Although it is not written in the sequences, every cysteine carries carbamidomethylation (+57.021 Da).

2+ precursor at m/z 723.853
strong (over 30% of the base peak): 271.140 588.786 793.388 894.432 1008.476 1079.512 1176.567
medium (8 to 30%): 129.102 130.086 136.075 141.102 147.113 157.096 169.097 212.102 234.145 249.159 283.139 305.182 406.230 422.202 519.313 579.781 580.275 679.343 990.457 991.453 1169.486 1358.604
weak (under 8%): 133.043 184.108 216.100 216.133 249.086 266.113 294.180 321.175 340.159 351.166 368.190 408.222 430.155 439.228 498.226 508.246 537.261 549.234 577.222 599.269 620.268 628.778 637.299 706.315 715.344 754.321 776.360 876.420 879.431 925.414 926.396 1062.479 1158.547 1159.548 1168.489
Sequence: VGNPANTNCLTASK [99%]
Chemical formula: C58H99N19O22S
Monoisotopic mass: 1445.6933 Da
Share of listed intensity explained: 83%
Cleavages seen: 12 of 13
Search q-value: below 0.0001
Observed mass: 1445.691 Da
Fragment ions: 129.102 a(2) | 130.086 y(1)-NH3 | 133.043 Imm-C(cam) | 141.102 int(PA-CO) | 147.113 y(1) | 157.096 b(2) | 169.097 int(PA) | 184.108 int(NP-CO) | 212.102 int(NP) | 216.100 int(NT) | 216.133 y(2)-H2O | 234.145 y(2) | 271.140 b(3) | 283.139 int(NPA) | 305.182 y(3) | 340.159 int(GNPA) | 351.166 b(4)-NH3 | 368.190 b(4) | 406.230 y(4) | 422.202 b(5)-NH3 | 439.228 b(5) | 498.226 int(PANTN) | 519.313 y(5) | 579.781 y(11)-H2O²⁺ | 580.275 y(11)-NH3²⁺ | 588.786 y(11)²⁺ | 637.299 b(7)-NH3 | 679.343 y(6) | 715.344 parent-NH3²⁺ | 776.360 y(7)-NH3 | 793.388 y(7) | 876.420 y(8)-H2O | 894.432 y(8) | 990.457 y(9)-H2O | 991.453 y(9)-NH3 | 1008.476 y(9) | 1062.479 y(10)-NH3 | 1079.512 y(10) | 1158.547 y(11)-H2O | 1159.548 y(11)-NH3 | 1176.567 y(11)

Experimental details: Sample organism: Homo sapiens. Experimental condition: material: L-PRF conditioned medium; extract: conditioned medium, 3 kDa ultrafiltration. Protein digestion was performed with trypsin. Which instrument and fragmentation? LTQ Orbitrap Elite and HCD.